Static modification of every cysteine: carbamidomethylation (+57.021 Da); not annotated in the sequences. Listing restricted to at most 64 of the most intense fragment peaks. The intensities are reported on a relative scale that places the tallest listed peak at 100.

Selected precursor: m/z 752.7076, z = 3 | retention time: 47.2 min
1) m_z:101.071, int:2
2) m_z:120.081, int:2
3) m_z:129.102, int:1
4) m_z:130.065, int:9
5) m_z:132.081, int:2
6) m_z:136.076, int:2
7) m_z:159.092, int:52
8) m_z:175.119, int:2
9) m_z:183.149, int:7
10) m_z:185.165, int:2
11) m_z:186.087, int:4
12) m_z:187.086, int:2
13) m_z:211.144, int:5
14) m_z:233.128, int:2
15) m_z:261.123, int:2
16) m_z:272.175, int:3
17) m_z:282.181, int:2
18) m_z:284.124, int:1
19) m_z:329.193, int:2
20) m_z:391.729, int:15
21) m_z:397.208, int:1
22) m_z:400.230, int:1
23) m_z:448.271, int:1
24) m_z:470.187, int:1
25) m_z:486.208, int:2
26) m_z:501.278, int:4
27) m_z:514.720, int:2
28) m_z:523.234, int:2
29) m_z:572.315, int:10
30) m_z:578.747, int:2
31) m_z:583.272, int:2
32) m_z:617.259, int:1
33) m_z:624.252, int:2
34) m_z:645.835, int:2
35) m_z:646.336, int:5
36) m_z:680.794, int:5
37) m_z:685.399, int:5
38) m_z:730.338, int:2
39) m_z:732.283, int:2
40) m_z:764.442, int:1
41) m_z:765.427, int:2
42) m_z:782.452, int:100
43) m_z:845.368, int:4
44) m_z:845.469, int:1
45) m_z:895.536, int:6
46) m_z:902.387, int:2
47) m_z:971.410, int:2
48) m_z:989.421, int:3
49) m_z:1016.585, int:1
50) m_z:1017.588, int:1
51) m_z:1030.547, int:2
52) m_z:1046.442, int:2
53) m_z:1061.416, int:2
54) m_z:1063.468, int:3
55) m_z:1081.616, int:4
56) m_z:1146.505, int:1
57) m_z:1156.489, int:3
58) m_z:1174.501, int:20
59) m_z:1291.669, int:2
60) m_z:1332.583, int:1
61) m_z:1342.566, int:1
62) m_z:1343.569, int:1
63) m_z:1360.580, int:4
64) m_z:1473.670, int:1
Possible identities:
1. LPADGEFDGSGQWIPLATAGPR selected as M+1, probability 98%
Theoretical neutral mass: 2254.1018 Da
Explained intensity: 84%
Bonds covered: 19 of 21
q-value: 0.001
Precursor neutral mass: 2255.101 Da (M+1 peak)
Peak identities:
Q immonium 101.071
F immonium 120.081
W immonium 159.092
y1 175.119
a2 183.149
int GQ 186.087
b2 211.144
y2 272.175
b3 282.181
int PAD 284.124
y3 329.193
y8 2+ 391.729
b4 397.208
y4 400.230
y9 2+ 448.271
int PADGE 470.187
y5 501.278
y6 572.315
b6 583.272
int PADGEF 617.259
y7 685.399
b7 730.338
y8-H2O 764.442
y8-NH3 765.427
y8 782.452
b8 845.368
y9 895.536
b9 902.387
b10-H2O 971.410
b10 989.421
b11 1046.442
y10 1081.616
a12 1146.505
b12-H2O 1156.489
b12 1174.501
a13 1332.583
b13-H2O 1342.566
b13-H2O isotope 1343.569
b13 1360.580
b14 1473.670

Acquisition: Protease used: trypsin. Precursors were fragmented using HCD; instrument: Orbitrap Exploris 480.